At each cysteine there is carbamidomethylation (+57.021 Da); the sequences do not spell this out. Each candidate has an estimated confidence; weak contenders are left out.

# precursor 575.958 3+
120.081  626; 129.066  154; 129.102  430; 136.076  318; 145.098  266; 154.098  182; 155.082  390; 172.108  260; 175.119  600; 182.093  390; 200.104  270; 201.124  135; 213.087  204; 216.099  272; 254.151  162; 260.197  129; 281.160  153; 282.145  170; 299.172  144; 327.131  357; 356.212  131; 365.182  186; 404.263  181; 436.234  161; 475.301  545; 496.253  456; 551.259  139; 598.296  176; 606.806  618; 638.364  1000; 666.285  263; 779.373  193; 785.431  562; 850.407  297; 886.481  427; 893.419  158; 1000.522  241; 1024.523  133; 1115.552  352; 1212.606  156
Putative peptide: QATGRFEEDFIEKR
Estimated confidence: 60%
Precursor neutral mass: 1724.852 Da
Fragment ions:
120.081  626 (imm F); 129.066  154 (unassigned); 129.102  430 (unassigned); 136.076  318 (unassigned); 145.098  266 (unassigned); 154.098  182 (unassigned); 155.082  390 (unassigned); 172.108  260 (a2); 175.119  600 (y1); 182.093  390 (b2-H2O); 200.104  270 (b2); 201.124  135 (unassigned); 213.087  204 (unassigned); 216.099  272 (unassigned); 254.151  162 (unassigned); 260.197  129 (unassigned); 281.160  153 (unassigned); 282.145  170 (unassigned); 299.172  144 (unassigned); 327.131  357 (unassigned); 356.212  131 (unassigned); 365.182  186 (unassigned); 404.263  181 (unassigned); 436.234  161 (unassigned); 475.301  545 (unassigned); 496.253  456 (b5-H2O); 551.259  139 (unassigned); 598.296  176 (y9-NH3++); 606.806  618 (y9++); 638.364  1000 (unassigned); 666.285  263 (unassigned); 779.373  193 (unassigned); 785.431  562 (unassigned); 850.407  297 (unassigned); 886.481  427 (unassigned); 893.419  158 (unassigned); 1000.522  241 (unassigned); 1024.523  133 (unassigned); 1115.552  352 (unassigned); 1212.606  156 (y9)

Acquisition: The proteins underwent trypsin digestion. Data were collected on Q Exactive.